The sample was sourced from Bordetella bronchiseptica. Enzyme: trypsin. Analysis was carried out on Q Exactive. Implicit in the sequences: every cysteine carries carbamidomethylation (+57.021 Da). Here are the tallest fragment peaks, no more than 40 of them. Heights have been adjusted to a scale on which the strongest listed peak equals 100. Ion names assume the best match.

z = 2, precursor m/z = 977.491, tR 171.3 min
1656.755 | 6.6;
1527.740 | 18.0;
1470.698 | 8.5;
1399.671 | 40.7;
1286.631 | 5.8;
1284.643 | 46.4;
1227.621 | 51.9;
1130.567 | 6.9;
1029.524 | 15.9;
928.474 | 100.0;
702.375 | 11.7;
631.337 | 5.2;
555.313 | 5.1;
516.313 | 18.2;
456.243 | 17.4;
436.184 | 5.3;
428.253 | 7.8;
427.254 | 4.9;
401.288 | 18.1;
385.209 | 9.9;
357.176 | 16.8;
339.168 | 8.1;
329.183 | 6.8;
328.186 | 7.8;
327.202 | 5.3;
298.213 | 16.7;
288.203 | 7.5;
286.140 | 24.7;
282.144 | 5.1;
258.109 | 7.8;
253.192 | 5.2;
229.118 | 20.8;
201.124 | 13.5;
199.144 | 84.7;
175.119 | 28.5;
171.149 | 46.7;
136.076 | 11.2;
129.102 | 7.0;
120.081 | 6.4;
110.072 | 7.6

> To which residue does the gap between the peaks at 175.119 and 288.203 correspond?
Difference 113.084, in line with leucine or isoleucine (L/I) (residue mass 113.084).

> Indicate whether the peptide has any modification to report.
Yes, it is modified: deamidation on N7.

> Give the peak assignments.
y8 928.474; b2 199.144; y11 1227.621; a2 171.149; y12 1284.643; y13 1399.671; y1 175.119; internal-VEG 286.140; internal-VE 229.118; y4 516.313; y3 401.288; y15 1527.740; internal-VEGA 357.176; b3 298.213; y9 1029.524; internal-VE-CO 201.124; y6 702.375; internal-VVEG 385.209; y14 1470.698; internal-EGA 258.109; internal-VVE 328.186; y2 288.203; y10 1130.567; y16 1656.755; y5 631.337; b6 555.313; b4 427.254

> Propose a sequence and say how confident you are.
VVVEGAN[Deamidated]GPTTPEADDILR (confidence 0.99)

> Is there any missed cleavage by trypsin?
No.

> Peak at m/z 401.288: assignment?
mz=401.288; ion=y3; description=the last 3 residues (ILR), charge 1+

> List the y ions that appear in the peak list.
y1, y2, y3, y4, y5, y6, y8, y9, y10, y11, y12, y13, y14, y15 and y16.